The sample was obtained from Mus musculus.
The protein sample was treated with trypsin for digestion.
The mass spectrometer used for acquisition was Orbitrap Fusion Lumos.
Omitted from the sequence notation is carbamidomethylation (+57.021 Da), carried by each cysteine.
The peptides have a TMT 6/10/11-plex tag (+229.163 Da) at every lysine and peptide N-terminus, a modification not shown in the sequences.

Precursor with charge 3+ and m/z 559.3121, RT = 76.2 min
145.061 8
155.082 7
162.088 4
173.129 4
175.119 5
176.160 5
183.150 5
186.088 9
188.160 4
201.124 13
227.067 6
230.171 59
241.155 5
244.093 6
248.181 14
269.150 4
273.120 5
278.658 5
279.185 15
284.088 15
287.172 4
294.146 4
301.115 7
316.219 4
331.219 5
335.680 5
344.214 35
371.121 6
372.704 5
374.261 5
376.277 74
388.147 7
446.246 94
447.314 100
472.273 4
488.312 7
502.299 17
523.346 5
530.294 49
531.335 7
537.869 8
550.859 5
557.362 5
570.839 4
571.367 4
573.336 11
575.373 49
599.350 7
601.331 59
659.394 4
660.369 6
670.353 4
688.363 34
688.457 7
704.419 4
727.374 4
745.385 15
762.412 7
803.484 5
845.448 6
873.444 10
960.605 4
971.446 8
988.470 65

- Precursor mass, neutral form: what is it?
  Multiplying (m/z − 1.00728) by 3 gives a neutral mass of 1674.914 Da.

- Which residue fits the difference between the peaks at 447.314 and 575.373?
  For a gap of 128.059, the match is glutamine (Q), with residue mass 128.059.

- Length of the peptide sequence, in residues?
  Its length is 11 residues.

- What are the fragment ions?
  447.314 is y2, 376.277 is y1, 988.470 is b7, 601.331 is b3, 230.171 is cleaved tag, 530.294 is b2, 575.373 is y3, 344.214 is b1, 688.363 is b4, 502.299 is a2, 745.385 is b5, 573.336 is a3, 873.444 is b6, 186.088 is int(GQ), 145.061 is int(SG), 971.446 is b7-NH3, 301.115 is int(GQD), 688.457 is y4, 388.147 is int(SGQD), 244.093 is int(QD), 660.369 is a4, 845.448 is a6, 557.362 is y3-H2O, 803.484 is y5, 273.120 is int(SGQ), 727.374 is b5-H2O, 670.353 is b4-H2O, 316.219 is a1

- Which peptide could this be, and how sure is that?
  NWASGQDLQAK [secure, 99%]

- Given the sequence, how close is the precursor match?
  Calculated m/z 559.3104 implies an error of +3.0 ppm.